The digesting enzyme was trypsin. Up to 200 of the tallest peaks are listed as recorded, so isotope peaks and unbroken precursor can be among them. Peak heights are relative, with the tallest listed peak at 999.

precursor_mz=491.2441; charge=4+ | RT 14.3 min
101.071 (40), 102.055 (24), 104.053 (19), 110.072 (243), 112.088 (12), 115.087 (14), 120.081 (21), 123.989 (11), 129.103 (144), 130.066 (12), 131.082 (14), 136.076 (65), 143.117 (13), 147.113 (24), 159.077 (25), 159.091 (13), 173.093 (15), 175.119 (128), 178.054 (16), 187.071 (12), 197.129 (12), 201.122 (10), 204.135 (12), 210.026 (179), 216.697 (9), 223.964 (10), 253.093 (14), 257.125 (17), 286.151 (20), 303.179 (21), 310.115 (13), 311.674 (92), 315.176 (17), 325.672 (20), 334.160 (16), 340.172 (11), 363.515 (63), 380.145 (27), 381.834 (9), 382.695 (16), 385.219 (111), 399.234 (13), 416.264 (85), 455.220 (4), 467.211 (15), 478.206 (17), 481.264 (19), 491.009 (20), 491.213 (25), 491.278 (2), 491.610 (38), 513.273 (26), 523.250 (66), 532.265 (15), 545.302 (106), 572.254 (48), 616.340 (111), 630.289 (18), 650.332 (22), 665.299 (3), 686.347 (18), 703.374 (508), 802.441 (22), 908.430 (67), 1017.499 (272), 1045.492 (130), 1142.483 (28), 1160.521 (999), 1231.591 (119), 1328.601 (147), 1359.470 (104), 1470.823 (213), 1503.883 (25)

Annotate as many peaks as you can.
101.071 -> imm Q; 102.055 -> imm E; 110.072 -> imm H; 112.088 -> imm R-17; 131.082 -> SA-28 internal; 159.077 -> SA internal; 175.119 -> y1; 253.093 -> HD internal; 286.151 -> y2-17; 303.179 -> y2; 310.115 -> GHD internal; 325.672 -> b5(2+); 382.695 -> b6(2+); 385.219 -> b3; 399.234 -> y3-17; 416.264 -> y3; 513.273 -> b4; 523.250 -> b9(2+); 545.302 -> y4; 572.254 -> b10-17(2+); 616.340 -> y5; 630.289 -> b11(2+); 650.332 -> b5; 665.299 -> b12-17(2+); 686.347 -> y6-17; 703.374 -> y6; 802.441 -> y7; 908.430 -> b8; 1017.499 -> a9; 1045.492 -> b9; 1160.521 -> b10; 1328.601 -> b12-18

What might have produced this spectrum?
LRDQHNSGHDVSAEIQR
Est. probability: 99%

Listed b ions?
b3, b4, b5, b6, b8, b9, b10 and b11.

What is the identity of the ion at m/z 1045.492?
That peak, m/z 1045.492, is b9: the first 9 residues (LRDQHNSGH), charge 1+.